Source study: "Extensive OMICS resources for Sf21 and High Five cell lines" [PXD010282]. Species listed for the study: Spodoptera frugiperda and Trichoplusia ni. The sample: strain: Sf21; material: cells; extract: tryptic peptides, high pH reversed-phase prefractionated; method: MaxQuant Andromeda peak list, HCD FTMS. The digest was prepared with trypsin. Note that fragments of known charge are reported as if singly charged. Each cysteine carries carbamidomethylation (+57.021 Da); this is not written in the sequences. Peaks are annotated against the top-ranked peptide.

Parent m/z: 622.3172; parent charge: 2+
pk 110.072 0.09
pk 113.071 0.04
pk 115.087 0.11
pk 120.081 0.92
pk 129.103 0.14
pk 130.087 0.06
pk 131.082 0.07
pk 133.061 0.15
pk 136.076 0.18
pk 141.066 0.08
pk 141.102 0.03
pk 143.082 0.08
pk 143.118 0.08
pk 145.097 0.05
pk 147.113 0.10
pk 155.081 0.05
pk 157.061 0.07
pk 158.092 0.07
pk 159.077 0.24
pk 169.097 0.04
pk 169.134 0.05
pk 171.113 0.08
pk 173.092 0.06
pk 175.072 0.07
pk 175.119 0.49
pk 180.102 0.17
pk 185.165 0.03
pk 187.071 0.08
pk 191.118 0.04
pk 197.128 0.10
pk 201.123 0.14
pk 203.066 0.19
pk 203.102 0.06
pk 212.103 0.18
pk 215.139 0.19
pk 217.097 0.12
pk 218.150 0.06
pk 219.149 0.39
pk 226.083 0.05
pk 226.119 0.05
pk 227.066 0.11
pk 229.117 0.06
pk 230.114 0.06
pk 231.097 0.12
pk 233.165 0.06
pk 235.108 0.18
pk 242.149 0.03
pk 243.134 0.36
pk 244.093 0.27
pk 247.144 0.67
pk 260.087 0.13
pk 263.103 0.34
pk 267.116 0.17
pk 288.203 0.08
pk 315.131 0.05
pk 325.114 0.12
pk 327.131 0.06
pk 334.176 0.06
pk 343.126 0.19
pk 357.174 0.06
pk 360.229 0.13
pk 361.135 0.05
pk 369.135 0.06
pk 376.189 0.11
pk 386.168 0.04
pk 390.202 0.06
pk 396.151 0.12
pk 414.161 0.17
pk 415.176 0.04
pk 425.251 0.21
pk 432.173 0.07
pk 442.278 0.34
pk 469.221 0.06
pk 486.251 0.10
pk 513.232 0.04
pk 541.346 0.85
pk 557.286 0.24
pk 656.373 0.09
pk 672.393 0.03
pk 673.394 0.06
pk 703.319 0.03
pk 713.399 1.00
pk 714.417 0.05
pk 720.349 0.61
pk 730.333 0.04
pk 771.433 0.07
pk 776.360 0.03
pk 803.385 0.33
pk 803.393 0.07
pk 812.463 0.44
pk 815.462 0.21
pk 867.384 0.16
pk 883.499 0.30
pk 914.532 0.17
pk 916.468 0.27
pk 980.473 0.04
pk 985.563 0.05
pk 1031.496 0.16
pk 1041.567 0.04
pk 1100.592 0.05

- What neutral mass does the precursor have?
  A neutral mass of 1242.620 Da follows from (m/z − 1.00728) × 2.

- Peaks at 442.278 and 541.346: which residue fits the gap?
  The distance between the peaks is 99.068, which fits the residue mass of valine (V), 99.068.

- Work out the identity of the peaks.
  158.092 (y1-NH3+), 175.072 (a2+), 175.119 (y1+), 203.066 (b2+), 212.103 (internal-GTA-H2O), 230.114 (internal-GTA), 260.087 (b3+), 288.203 (y2+), 343.126 (b4-H2O+), 361.135 (b4+), 414.161 (b5-H2O+), 425.251 (y4-NH3+), 432.173 (b5+), 442.278 (y4+), 513.232 (b6-H2O+), 541.346 (y5+), 656.373 (y6+), 713.399 (y7+), 812.463 (y8+), 883.499 (y9+), 1041.567 (y11+)

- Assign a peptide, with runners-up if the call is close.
  SDGTAVGDVPGLR (confident)

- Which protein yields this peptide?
  Cell adhesion molecule Dscam2 isoform X1 (LOC118265174, A0A9R0EA21, Spodoptera frugiperda), residues 64 to 76.

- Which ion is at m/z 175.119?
  m/z: 175.119 | Ion: y1+ | Description: the last residue (R), charge 1+